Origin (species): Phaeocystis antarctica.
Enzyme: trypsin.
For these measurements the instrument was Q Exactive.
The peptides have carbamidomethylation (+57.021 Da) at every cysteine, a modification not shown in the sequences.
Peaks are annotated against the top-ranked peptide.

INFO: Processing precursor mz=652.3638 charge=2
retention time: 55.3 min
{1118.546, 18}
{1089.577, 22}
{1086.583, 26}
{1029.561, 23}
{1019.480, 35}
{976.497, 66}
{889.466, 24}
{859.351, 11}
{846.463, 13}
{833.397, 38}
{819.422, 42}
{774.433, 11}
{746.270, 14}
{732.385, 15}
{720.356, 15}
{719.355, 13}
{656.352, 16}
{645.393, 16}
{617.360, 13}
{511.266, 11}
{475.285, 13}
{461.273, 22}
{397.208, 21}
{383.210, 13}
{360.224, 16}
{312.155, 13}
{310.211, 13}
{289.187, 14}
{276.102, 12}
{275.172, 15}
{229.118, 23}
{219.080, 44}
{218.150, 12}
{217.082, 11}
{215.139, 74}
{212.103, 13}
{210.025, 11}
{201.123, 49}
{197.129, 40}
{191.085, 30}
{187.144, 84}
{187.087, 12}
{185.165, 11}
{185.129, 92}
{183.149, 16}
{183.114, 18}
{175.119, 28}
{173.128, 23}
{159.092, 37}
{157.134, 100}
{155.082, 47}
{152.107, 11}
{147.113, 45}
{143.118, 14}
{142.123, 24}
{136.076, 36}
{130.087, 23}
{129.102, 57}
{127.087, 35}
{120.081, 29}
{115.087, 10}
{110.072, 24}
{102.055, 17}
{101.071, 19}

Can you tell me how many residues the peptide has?
Number of residues: 13.

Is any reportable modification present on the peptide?
The answer is no.

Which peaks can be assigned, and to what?
immonium E 102.055, y1-H2O 129.102, y1-NH3 130.087, y1 147.113, a2 187.144, b2-H2O 197.129, y2-NH3 201.123, b2 215.139, y2 218.150, y3 289.187, b3-H2O 310.211, y4 360.224, y5 461.273, y7 645.393, y8 774.433, y9 889.466, y10 976.497, y11 1089.577

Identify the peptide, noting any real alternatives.
LTISDEALTAAAK (confidence 90%)

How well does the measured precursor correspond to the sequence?
The error is +7.6 ppm, given a calculated m/z of 652.3588.

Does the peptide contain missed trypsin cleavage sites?
No site was missed.